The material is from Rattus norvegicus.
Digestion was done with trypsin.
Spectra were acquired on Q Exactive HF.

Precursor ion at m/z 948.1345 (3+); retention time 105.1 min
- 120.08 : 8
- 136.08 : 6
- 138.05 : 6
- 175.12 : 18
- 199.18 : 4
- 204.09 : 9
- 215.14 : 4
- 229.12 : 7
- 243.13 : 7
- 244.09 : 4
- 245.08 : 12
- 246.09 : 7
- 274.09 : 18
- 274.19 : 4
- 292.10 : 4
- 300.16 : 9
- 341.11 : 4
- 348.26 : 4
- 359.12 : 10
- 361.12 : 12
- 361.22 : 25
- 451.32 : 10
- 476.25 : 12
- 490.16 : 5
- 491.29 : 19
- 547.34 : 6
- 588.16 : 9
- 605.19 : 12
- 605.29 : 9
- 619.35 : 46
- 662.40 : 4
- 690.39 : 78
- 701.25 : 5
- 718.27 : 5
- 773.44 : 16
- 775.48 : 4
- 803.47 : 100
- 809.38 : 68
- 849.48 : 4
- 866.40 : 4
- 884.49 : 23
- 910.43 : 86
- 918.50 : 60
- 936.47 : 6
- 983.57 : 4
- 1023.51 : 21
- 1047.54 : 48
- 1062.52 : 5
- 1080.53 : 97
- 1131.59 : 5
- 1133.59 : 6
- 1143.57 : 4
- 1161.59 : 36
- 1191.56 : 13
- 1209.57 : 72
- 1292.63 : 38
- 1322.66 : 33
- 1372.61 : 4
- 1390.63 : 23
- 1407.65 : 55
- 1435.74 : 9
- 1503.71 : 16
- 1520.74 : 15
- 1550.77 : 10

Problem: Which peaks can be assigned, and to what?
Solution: b4 803.47, y10 1080.53, y8 910.43, b3 690.39, y11 1209.57, y7 809.38, b5 918.50, b9 1407.65, b6 1047.54, b2 619.35, b8 1292.63, b7 1161.59, y12 1322.66, y3 361.22, b9-NH3 1390.63, y9 1023.51, b1 491.29, y1 175.12, b10-NH3 1503.71, b10 1520.74, y11-H2O 1191.56, y4 476.25, int(NMD) 361.12, int(DE) 245.08, y14 1550.77, int(DEN) 359.12, y5 605.29, int(ALD) 300.16, y13 1435.74, Imm-F 120.08, int(NM) 246.09, int(LD) 229.12, int(LE) 243.13, a7 1133.59, int(DENM) 490.16, y10-H2O 1062.52, int(EN) 244.09, a4 775.48, b7-H2O 1143.57, a3 662.40, int(IT) 215.14, y2 274.19

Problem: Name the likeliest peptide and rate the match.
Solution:
1. [TMTpro]-WQALDENMDLLEGITGFEDSVR, 0.99

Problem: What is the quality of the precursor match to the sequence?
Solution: With a calculated m/z of 948.1345, the error comes to 0.0 ppm.

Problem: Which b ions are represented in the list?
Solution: b1, b2, b3, b4, b5, b6, b7, b8, b9 and b10.